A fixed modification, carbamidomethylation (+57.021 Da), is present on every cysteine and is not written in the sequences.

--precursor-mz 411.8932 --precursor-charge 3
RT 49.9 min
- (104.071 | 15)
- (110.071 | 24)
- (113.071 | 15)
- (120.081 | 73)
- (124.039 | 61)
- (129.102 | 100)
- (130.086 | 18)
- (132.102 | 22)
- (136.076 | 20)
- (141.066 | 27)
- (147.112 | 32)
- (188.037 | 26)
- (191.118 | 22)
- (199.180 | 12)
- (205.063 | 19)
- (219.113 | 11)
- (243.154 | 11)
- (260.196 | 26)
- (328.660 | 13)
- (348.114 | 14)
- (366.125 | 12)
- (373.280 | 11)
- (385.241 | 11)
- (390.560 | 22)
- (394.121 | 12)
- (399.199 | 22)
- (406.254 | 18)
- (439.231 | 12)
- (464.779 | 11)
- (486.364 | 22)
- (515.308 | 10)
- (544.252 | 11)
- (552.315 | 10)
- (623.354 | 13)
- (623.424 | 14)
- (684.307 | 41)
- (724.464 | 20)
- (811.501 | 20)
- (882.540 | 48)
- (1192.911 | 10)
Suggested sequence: GM[+15.9949]FASTHLILK
Assignment confidence: 99%
Chemical formula: C56H92N14O15S; Error: -0.8 ppm; Measured neutral mass: 1232.658 Da; Order taken from the database: G1-M2
Matched peaks: imm. H 110.071 | imm. F 120.081 | y1-H2O 129.102 | y1-NH3 130.086 | b2-CH4SO 141.066 | y1 147.112 | b2 205.063 | y2 260.196 | y3 373.280 | p-CH4SO^3 390.560 | y7^2 406.254 | int STHL 439.231 | y4 486.364 | y9^2 515.308 | y5 623.424 | b7-CH4SO 684.307 | y6 724.464 | y7 811.501 | y8 882.540

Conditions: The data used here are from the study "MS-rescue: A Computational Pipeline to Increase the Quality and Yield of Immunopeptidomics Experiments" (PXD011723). In terms of species, the sample is from Homo sapiens. Immunopeptidomics of the Jurkat T-cell leukemia line, in which HLA class I peptides were isolated after cell lysis with different detergents at concentrations above or below their critical micelle concentration. The data serve to test a computational pipeline that refines peptide-spectrum assignment using the HLA allele binding specificities of the cell line. Digestion: none; peptides measured without protease treatment. MS instrument: Orbitrap Fusion Lumos.